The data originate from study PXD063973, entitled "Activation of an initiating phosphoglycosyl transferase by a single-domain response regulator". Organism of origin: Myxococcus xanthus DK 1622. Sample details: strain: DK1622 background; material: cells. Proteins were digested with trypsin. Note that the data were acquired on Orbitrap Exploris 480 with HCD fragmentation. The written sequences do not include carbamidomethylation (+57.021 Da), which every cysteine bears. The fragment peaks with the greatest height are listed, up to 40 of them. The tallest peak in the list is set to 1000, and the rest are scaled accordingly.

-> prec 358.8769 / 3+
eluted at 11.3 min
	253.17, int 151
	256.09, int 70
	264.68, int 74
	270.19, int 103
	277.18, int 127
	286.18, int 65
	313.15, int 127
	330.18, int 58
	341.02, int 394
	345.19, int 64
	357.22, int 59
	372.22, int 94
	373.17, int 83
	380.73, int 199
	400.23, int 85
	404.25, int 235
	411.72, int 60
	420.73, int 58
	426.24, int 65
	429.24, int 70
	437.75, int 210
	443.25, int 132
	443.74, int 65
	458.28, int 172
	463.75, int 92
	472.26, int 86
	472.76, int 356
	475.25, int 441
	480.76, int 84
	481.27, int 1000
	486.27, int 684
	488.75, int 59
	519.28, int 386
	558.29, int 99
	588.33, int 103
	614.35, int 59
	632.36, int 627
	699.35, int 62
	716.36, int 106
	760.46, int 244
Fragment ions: y4 = 404.25, y5 +D = 519.28, y6 +I = 632.36, y7 +K = 760.46, y7²⁺ = 380.73, y8²⁺ +N = 437.75, y9²⁺ +S = 481.27, y6-H2O = 614.35, y7-NH3²⁺ = 372.22, y8-NH3²⁺ = 429.24, y9-H2O²⁺ = 472.26, y9-NH3²⁺ = 472.76, b4-NH3 = 426.24, internal-SNK = 330.18, internal-DSAV = 373.17
Putative peptide: LSNKIDSAVK
ID confidence: 99%
Modifications: none
Theoretical neutral mass: 1073.6081 Da
Mass error: +0.7 ppm
Share of listed intensity explained: 52%
Bonds covered: 6 of 9
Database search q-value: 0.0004
Neutral mass: 1073.609 Da
Order taken from the database: S7-K10
Another precursor seems to contribute: LRSEIDNVK/3 at m/z 358.54, with b2 = 270.19, b3 = 357.22, y4 = 475.25, b4 = 486.27, y5 = 588.33